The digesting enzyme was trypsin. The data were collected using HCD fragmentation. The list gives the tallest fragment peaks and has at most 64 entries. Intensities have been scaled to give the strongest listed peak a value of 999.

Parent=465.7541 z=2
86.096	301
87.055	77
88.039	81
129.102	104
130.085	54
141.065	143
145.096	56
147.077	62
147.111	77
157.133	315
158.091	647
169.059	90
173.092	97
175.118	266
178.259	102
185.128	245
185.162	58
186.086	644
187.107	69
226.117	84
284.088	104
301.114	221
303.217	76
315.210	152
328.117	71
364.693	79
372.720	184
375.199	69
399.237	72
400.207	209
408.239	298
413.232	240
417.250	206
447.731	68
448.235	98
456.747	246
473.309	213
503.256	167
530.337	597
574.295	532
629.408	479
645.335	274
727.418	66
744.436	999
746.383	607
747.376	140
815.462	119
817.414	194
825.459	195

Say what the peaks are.
175.118 y1 +R, 375.199 y3 +AE, 503.256 y4 +Q, 574.295 y5 +A, 645.335 y6 +A, 746.383 y7 +T, 817.414 y8 +A, 185.128 b2 +LA, 158.091 y1-NH3, 364.693 y7-H2O(2+), 400.207 y8-H2O(2+), 157.133 a2, 456.747 p-H2O(2+), 86.096 immonium L/I

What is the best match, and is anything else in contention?
- LATAAQAER (0.99)